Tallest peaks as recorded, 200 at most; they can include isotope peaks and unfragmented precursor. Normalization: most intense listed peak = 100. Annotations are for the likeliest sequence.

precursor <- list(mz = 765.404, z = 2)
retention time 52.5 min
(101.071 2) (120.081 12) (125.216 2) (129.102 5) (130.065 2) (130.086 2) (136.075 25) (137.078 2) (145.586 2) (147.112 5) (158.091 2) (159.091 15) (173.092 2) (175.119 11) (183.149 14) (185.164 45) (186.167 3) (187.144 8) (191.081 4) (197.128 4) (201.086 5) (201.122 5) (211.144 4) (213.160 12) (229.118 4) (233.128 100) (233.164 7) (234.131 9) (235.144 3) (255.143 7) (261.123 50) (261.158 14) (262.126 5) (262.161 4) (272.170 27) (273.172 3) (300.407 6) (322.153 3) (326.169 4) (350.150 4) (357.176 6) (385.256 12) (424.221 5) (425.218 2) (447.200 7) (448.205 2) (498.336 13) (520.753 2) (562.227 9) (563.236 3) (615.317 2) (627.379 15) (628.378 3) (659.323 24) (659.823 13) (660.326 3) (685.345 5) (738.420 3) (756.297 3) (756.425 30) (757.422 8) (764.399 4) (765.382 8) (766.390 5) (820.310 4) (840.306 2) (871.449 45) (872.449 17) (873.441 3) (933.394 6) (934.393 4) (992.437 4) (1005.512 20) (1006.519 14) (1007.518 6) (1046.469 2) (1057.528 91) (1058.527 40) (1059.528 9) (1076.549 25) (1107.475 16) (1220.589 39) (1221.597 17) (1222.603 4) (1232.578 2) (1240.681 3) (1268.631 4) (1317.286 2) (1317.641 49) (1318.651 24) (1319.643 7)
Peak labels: y1 +R (175.119), y2 +P (272.170), y3 +L (385.256), y4 +I (498.336), y5 +E (627.379), y6 +E (756.425), y7 +D (871.449), y8 +W (1057.528), y9 +Y (1220.589), y10 +P (1317.641), y10^2 (659.323), b2 +VI (213.160), y1-17 (158.091), y2-17 (255.143), y6-18 (738.420), y8-17^2 (520.753), a2 (185.164), internal IP-28 (183.149), internal IP (211.144), internal PY-28 (233.128), internal PY (261.123), internal YW-28 (322.153), internal YW (350.150), internal PYW (447.200), internal PYWD (562.227), internal PYWDEE (820.310), Imm-Y (136.075), Imm-W (159.091), Imm-Y+i (137.078), a2+i (186.167), internal PY-28+i (234.131), internal PY+i (262.126), y2+i (273.172), internal PYW+i (448.205), y5+i (628.378), y10^2+i (659.823), y10^2+2i (660.326), y6+i (757.422), y7+i (872.449), y8+i (1058.527), y8+2i (1059.528), y9+i (1221.597), y9+2i (1222.603), y10+i (1318.651), y10+2i (1319.643)
Possible peptides:
  VIPYWDEEILPR (0.99)
Modified residues: none | Elemental formula: C73H108N16O20 | Share of listed intensity explained: 76% | Bonds covered: 10 of 11 | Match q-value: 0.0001 | Observed mass: 1528.793 Da

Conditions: Protease: trypsin. The peptides were measured on Q Exactive HF.